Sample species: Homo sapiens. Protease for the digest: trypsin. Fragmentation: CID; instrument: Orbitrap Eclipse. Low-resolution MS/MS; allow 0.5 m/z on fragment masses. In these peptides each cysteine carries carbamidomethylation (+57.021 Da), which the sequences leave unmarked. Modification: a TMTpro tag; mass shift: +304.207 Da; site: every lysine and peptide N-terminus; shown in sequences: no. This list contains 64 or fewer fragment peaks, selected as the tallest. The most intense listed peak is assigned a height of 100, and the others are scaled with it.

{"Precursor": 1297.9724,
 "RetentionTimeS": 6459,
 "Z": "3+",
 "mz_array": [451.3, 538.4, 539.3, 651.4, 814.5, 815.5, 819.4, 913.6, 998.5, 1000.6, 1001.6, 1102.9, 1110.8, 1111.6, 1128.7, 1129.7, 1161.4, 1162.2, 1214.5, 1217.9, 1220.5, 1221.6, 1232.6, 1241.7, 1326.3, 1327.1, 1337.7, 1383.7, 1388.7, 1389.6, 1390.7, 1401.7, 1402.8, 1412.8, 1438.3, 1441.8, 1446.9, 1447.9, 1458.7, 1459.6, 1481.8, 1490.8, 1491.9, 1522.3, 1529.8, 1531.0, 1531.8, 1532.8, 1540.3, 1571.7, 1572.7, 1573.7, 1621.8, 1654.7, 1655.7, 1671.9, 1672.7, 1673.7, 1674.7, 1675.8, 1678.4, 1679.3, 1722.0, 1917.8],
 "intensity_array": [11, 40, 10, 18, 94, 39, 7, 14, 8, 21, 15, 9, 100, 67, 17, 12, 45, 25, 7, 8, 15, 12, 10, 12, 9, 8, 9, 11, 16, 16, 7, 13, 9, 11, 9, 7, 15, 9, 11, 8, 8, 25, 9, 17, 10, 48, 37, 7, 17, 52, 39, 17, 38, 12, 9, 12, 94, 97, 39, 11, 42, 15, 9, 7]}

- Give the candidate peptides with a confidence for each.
  AMFESQSEDELTPFDMSIQCIQSVYISK (confident)

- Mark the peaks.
    451.3 y1
  538.4 y2
  539.3 y2 isotope
  651.4 y3
  814.5 y4
  815.5 y4 isotope
  913.6 y5
  998.5 b6
  1000.6 y6
  1001.6 y6 isotope
  1110.8 y16^2+
  1128.7 y7
  1129.7 y7 isotope
  1161.4 y17^2+
  1214.5 b8
  1217.9 y18^2+
  1241.7 y8
  1326.3 b20^2+
  1383.7 y9-H2O
  1401.7 y9
  1402.8 y9 isotope
  1446.9 b22^2+
  1458.7 b10
  1459.6 b10 isotope
  1529.8 y10
  1531.0 b24-H2O^2+
  1571.7 b11
  1572.7 b11 isotope
  1654.7 b12-H2O
  1672.7 b12
  1673.7 b12 isotope

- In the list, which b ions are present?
  b6, b8, b10, b11, b12, b20 and b22.

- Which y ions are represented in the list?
  y1, y2, y3, y4, y5, y6, y7, y8, y9, y10, y16, y17 and y18.

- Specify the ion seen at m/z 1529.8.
  At m/z 1529.8 the ion is y10, which denotes the last 10 residues (QCIQSVYISK), charge 1+.